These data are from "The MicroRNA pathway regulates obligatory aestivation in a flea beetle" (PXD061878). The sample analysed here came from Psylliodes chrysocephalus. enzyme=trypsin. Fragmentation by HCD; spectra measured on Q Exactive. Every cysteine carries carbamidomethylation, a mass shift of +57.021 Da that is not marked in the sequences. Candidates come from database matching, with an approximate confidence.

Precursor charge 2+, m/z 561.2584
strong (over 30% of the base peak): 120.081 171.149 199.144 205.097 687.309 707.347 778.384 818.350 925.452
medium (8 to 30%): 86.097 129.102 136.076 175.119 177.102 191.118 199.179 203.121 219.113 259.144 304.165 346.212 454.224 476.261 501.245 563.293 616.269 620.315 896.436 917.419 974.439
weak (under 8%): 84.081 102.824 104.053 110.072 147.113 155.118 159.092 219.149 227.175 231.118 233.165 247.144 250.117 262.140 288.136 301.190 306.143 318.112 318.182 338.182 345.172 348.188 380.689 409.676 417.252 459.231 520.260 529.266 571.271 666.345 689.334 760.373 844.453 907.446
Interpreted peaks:
- 175.119: y1
- 338.182: y2
- 501.245: y3
- 616.269: y4
- 687.309: y5
- 818.350: y6
- 409.676: y6^2
- 917.419: y7
- 974.439: y8
- 205.097: b2
- 304.165: b3
- 177.102: a2
- 288.136: int(GVM)
- 318.112: int(MAD)
- 104.053: imm M
- 120.081: imm F
- 136.076: imm Y
Rank 1: FGVMADYYR
P(correct): 99%
Alternative assignments: none close
Calculated monoisotopic mass: 1120.5012 Da | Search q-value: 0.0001 | Observed mass: 1120.502 Da